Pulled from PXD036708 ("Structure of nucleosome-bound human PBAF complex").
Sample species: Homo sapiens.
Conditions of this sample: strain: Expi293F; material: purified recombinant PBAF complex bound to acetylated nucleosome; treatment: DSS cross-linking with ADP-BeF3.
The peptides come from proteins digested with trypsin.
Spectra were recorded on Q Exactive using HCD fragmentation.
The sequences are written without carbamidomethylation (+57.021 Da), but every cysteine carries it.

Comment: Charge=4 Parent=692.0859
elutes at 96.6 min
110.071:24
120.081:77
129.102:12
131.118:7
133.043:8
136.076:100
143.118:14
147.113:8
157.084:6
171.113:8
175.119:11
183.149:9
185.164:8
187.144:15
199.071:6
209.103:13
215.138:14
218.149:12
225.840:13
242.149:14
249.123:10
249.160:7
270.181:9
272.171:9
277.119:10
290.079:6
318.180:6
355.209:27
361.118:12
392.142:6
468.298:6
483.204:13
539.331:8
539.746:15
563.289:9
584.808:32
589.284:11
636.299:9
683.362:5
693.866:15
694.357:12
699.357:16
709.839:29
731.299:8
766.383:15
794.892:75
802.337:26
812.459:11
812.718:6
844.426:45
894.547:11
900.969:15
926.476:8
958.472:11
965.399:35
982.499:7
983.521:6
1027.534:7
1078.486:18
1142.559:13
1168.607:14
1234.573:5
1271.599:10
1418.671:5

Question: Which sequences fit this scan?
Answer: LQEACEAYLVGLFEDTNLCAIHAK
Confidence: 0.99

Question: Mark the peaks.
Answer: 110.071 imm(H), 120.081 imm(F), 129.102 y1-18, 133.043 imm(C(cam)), 136.076 imm(Y), 143.118 int GL-28, 147.113 y1, 171.113 int GL, 209.103 int HA, 218.149 y2, 242.149 b2, 249.123 int FE-28, 270.181 int LVG, 277.119 int FE, 290.079 int CE, 318.180 int GLF, 355.209 y3, 361.118 int EAC, 392.142 int FED, 468.298 y4, 539.331 y5, 563.289 y15^3, 636.299 y11^2, 699.357 y6, 709.839 y12^2, 731.299 b6, 766.383 y13^2, 794.892 y14^2, 802.337 b7, 844.426 y15^2, 900.969 y16^2, 926.476 y8, 965.399 b8, 982.499 y17^2, 1027.534 y9, 1078.486 b9, 1142.559 y10, 1234.573 b11, 1271.599 y11, 1418.671 y12

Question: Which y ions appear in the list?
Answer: y1, y2, y3, y4, y5, y6, y8, y9, y10, y11, y12, y13, y14, y15, y16 and y17.

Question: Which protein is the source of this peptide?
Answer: Histone H3.1 (H3C1, P68431), residues 93 to 116.